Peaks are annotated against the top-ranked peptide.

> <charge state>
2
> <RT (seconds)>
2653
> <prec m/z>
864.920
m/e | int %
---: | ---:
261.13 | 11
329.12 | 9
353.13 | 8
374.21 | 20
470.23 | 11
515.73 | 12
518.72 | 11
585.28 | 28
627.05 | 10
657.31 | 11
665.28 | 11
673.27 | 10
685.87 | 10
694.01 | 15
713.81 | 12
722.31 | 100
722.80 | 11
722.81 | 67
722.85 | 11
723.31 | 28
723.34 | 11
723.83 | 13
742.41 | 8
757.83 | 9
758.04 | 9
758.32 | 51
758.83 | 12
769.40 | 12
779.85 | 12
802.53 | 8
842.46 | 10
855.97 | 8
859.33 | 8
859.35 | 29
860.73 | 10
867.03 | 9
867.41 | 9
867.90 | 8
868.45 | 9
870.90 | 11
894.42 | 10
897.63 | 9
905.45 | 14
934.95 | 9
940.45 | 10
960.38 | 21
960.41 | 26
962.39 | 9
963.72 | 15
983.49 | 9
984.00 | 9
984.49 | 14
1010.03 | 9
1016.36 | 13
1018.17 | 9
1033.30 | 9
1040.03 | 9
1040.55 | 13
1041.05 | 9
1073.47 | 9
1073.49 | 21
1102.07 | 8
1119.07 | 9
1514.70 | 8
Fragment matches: 673.27: y5, 859.35: y7, 960.41: y8, 1073.49: y9, 722.31: y12^2+, 1514.70: y13, 758.32: y13^2+, 470.23: b5, 769.40: b7, 329.12: y3-H2O, 855.97: prec-H2O^2+
Likeliest peptide: TLAPSWLTGEYYGDR
Conf.: 99%
Modifications: none
Elemental formula: C79H113N19O25
Monoisotopic mass: 1727.8155 Da
Matched intensity: 30%
Cleavages seen: 7 of 14
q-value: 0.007
Protein: Chloroplast light-harvesting complex I protein Lhca1 (A4QPI5)
Position in protein: 356-370
Order not fixed by the main ion series: T1-L2, P4-S5, G9-E10, Y11-R15

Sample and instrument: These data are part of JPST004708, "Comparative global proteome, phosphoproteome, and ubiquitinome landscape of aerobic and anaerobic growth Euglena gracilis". Species of origin: Euglena gracilis. Proteolytic enzyme: trypsin. Low-resolution MS/MS; allow 0.5 m/z on fragment masses.